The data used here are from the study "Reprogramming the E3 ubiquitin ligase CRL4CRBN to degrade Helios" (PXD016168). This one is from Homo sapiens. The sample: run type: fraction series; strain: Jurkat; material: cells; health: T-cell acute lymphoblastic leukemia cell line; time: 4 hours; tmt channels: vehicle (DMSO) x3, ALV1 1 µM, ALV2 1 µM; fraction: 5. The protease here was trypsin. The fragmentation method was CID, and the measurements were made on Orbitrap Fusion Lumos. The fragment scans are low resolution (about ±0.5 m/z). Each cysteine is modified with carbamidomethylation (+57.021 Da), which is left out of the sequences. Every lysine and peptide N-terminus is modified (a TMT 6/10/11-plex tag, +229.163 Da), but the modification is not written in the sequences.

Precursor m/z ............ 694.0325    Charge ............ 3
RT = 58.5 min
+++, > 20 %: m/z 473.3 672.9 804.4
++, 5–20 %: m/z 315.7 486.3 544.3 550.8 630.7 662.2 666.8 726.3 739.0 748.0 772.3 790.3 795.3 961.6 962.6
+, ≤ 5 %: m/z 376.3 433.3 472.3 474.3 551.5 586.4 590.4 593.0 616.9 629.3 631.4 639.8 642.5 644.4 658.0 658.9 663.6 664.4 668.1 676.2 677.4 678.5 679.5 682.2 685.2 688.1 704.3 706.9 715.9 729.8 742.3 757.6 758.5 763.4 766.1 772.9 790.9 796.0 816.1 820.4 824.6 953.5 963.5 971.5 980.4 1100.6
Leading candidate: REDVLEECM[Oxidation]SLPK
Match confidence: 0.99
Monoisotopic mass: 2079.0746 Da
Matched intensity: 37%
Cleavages seen: 7 of 12
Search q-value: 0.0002
Protein's organism: Homo sapiens
Stretches of unproven order: R1-E6
Peak identities: 473.3 (y2); 804.4 (b11++); 739.0 (b10-H2O++); 630.7 (b8++); 748.0 (b10++); 795.3 (b11-H2O++); 550.8 (b7++); 486.3 (b6++); 586.4 (y3); 704.3 (b9++); 376.3 (y1); 474.3 (y2 iso1); 971.5 (b6); 1100.6 (b7); 980.4 (y6)